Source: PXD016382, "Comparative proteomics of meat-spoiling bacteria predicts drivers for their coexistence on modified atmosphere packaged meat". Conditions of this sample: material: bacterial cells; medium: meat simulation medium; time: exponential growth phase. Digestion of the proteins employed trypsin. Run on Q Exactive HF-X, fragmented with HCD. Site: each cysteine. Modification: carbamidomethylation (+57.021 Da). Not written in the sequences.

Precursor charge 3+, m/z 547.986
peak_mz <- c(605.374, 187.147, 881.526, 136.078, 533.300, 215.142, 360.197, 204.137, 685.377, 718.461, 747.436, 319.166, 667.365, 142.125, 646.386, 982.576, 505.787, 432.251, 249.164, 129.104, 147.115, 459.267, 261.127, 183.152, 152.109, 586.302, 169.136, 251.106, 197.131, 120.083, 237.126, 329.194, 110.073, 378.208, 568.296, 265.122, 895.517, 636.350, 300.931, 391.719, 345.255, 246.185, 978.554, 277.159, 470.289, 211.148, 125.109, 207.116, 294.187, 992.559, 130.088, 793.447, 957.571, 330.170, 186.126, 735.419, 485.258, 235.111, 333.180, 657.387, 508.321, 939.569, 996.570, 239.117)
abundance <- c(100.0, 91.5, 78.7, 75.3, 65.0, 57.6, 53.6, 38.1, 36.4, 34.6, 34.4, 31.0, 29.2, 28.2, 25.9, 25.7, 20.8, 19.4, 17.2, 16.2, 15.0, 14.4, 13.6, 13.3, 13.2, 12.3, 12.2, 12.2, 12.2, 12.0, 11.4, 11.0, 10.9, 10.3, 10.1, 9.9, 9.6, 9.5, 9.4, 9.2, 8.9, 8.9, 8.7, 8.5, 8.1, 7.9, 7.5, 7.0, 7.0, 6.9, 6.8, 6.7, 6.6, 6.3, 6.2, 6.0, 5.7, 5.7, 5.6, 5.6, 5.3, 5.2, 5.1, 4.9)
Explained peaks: 147.115 y_1 +K; 204.137 y_2 +G; 319.166 y_3 +D; 432.251 y_4 +I; 533.300 y_5 +T; 646.386 y_6 +I; 747.436 y_7 +T; 957.571 y_9 +PL; 235.111 b_2 +YA; 485.258 b_4 +IH; 586.302 b_5 +T; 685.377 b_6 +V; 391.719 b_7++ +P; 895.517 b_8 +L; 996.570 b_9 +T; 129.104 y_1-H2O; 130.088 y_1-NH3; 186.126 y_2-H2O; 939.569 y_9-H2O; 470.289 y_9-H2O++; 568.296 b_5-H2O; 667.365 b_6-H2O; 978.554 b_9-H2O; 207.116 a_2; 330.170 int TID; 110.073 imm H; 136.078 imm Y
Sequence: YAIHTVPLTITIDGK (prob. 0.99)
Modified residues: none | Theoretical neutral mass: 1640.9138 Da | Share of listed intensity explained: 40% | Backbone bonds with an ion: 12 of 14 | Residues whose order the peaks leave open: Y1-A2, I3-H4